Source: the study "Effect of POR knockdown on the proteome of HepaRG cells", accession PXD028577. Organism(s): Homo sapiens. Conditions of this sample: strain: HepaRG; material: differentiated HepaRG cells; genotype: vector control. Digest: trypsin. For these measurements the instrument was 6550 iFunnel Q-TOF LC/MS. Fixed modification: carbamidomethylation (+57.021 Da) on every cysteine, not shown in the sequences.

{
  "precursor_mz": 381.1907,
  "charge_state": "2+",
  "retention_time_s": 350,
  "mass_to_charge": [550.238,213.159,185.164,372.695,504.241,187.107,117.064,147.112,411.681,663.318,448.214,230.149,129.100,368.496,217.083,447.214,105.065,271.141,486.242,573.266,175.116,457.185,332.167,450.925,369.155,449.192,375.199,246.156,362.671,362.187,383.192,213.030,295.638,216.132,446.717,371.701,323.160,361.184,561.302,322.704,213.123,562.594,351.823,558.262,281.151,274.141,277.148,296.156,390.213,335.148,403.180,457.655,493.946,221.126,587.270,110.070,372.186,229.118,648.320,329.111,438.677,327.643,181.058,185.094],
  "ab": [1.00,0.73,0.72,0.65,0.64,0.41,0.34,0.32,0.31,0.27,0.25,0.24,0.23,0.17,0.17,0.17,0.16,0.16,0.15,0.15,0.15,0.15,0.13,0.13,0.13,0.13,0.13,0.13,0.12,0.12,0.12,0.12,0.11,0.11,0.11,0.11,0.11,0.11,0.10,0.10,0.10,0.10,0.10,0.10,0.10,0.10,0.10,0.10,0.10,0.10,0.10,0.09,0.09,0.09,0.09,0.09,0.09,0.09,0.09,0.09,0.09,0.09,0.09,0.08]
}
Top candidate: none found
Precursor neutral mass: 760.367 Da